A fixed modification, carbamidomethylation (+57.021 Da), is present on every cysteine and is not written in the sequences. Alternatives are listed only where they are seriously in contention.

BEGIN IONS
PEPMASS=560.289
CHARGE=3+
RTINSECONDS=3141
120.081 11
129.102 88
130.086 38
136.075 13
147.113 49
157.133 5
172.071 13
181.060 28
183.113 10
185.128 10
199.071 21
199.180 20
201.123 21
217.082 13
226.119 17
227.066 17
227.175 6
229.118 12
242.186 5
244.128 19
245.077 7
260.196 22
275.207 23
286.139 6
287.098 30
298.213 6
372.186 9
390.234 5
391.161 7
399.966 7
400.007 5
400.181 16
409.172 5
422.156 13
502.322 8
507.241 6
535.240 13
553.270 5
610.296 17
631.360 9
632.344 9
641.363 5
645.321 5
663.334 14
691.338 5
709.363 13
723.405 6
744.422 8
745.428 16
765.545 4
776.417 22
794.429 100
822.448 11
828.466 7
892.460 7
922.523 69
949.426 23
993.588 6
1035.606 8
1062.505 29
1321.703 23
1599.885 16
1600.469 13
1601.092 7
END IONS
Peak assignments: 129.102 = y1-H2O | 130.086 = y1-NH3 | 136.075 = immonium Y | 147.113 = y1 | 217.082 = a2 | 227.066 = b2-H2O | 242.186 = y2-H2O | 245.077 = b2 | 260.196 = y2 | 286.139 = internal LDG | 287.098 = internal DGN | 400.181 = internal LDGN | 422.156 = internal YEE | 502.322 = y4 | 535.240 = internal YEEL | 631.360 = y5 | 776.417 = y6-H2O | 794.429 = y6 | 922.523 = y7 | 1035.606 = y8 | 1321.703 = y11
Possible peptides:
1. EDLDGNIKYEELIK | 99%
Intensity explained: 54%; Bonds covered: 9 of 13; Source protein: Putative myosin light chain 1 (A0A3Q0KF84); Location: 135-148; Observed mass: 1677.845 Da; Order not fixed by the main ion series: E1-D2, D4-N6, E11-L12

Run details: Source organism: Schistosoma mansoni. Conditions of this sample: material: esophageal fragment of adult worm; time: adult, 45 days after mouse infection. Cleaved with trypsin. The mass spectrometer used for acquisition was Q Exactive HF.